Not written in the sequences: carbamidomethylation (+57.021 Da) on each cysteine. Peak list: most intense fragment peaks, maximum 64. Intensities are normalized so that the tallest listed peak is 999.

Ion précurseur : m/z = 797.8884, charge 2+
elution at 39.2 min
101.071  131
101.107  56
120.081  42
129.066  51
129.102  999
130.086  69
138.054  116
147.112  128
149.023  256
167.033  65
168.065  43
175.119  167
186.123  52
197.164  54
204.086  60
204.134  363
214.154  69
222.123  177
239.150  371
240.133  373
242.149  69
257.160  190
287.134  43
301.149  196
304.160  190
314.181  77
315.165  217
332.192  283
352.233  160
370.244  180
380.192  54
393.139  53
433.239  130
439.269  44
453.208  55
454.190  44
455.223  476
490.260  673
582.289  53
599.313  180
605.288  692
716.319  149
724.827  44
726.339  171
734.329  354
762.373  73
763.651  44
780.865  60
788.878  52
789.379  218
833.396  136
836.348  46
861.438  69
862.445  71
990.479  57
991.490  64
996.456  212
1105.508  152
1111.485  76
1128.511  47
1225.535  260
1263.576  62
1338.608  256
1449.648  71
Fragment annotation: y1 = 147.112, y2 = 204.134, y3 = 332.192, y4 = 433.239, y5 = 490.260, y6 = 605.288, y7 = 734.329, y8 = 833.396, y9 = 996.456, y10 = 1111.485, y11 = 1225.535, y12 = 1338.608, b2 = 257.160, b3 = 370.244, b5 = 599.313, b6 = 762.373, b7 = 861.438, b8 = 990.479, b9 = 1105.508, b11 = 1263.576, b13 2+ = 724.827, y1-H2O = 129.102, y1-NH3 = 130.086, y2-H2O = 186.123, y3-H2O = 314.181, y3-NH3 = 315.165, y7-H2O = 716.319, y13-NH3 = 1449.648, b2-H2O = 239.150, b2-NH3 = 240.133, b3-H2O = 352.233, b5-NH3 = 582.289, a1 = 101.107, prec-H2O 2+ = 788.878, prec-NH3 2+ = 789.379, int. QI-CO = 214.154, int. QI = 242.149, int. GTQ = 287.134, int. NDY = 393.139, immonium Q = 101.071, b7 13C = 862.445, b8 13C = 991.490
Plausible peptides:
1. KQINDYVEN[+0.9840]GTQGK | 99%
Molecular formula: C67H107N19O26
Monoisotopic mass: 1593.7635 Da
Intensity explained: 76%
Cleavages seen: 12 of 13
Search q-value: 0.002
Observed mass: 1593.762 Da
Residues whose order the peaks leave open: K1-Q2

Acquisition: Material from Equus caballus was analysed. Recorded for this sample: material: pregnant mare serum gonadotropin product; product: company D. Cleavage enzyme: trypsin. Recorded on Q Exactive.